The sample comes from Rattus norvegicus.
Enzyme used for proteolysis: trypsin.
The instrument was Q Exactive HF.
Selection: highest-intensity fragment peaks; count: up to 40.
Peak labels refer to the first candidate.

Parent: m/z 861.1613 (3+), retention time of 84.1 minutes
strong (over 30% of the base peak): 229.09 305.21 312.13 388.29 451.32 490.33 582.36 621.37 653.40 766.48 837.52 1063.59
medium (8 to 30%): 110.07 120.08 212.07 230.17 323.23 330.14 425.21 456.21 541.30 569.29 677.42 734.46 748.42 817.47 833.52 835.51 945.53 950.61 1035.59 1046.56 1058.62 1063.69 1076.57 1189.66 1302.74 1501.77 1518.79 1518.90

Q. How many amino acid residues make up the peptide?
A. The peptide is 19 residues long.

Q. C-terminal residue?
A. K (lysine).

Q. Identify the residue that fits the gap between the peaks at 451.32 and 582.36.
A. Measured gap 131.04 versus residue mass 131.04: a match to methionine (M).

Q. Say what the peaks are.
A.
451.32 y1
582.36 y2
653.40 y3
766.48 y4
837.52 y5
950.61 y6
1063.69 y7
1518.90 y12
229.09 b2
330.14 b3
1063.59 b7
1518.79 b12
212.07 b2-NH3
312.13 b3-H2O
425.21 b4-H2O
1046.56 b7-NH3
1501.77 b12-NH3
1035.59 a7
456.21 int. PTEGA
490.33 int. GK[TMTpro]
569.29 int. PTEGAL
621.37 int. MGK[TMTpro]
734.46 int. LMGK[TMTpro]
305.21 whole tag

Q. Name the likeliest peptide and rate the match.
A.
  NNTLMGK[TMTpro]PTEGALIALAMK[TMTpro] (secure)